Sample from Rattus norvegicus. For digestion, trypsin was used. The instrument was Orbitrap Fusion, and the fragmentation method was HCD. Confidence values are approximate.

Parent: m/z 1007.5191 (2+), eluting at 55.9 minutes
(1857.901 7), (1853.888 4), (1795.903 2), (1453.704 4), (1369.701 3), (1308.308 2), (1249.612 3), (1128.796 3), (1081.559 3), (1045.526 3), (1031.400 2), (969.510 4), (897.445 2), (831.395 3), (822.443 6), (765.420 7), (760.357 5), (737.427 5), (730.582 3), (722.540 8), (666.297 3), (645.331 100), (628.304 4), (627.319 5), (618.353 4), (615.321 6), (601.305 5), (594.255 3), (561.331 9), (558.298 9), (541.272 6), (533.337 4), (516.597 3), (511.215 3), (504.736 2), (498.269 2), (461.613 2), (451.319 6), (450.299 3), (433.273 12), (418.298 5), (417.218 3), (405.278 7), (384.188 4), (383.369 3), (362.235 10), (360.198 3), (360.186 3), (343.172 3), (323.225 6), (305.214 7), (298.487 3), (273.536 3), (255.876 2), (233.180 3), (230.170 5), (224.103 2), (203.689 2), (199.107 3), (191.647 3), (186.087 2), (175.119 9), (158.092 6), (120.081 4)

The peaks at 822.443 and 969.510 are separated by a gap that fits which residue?
gap=147.067; residue=phenylalanine (F); residue mass=147.068

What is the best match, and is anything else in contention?
(+304.21)-GAQGFGFTIADSPTGQR 0.99

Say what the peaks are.
120.081 is imm F | 158.092 is y1-NH3 | 175.119 is y1 | 186.087 is internal QG | 199.107 is internal PT | 305.214 is whole tag | 343.172 is y3-NH3 | 360.198 is y3 | 362.235 is b1 | 384.188 is internal PTGQ | 405.278 is a2 | 433.273 is b2 | 533.337 is a3 | 541.272 is y5-NH3 | 558.298 is y5 | 561.331 is b3 | 618.353 is b4 | 627.319 is y6-H2O | 628.304 is y6-NH3 | 645.331 is y6 | 737.427 is a5 | 760.357 is y7 | 765.420 is b5 | 822.443 is b6 | 831.395 is y8 | 969.510 is b7 | 1045.526 is y10 | 1249.612 is y12 | 1369.701 is b11 | 1453.704 is y14

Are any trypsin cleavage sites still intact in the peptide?
There are none.

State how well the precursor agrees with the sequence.
Calculated m/z 1007.5193 implies an error of -0.2 ppm.

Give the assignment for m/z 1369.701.
m/z 1369.701 is b11: the first 11 residues (GAQGFGFTIAD), charge 1+.

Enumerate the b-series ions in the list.
b1, b2, b3, b4, b5, b6, b7 and b11.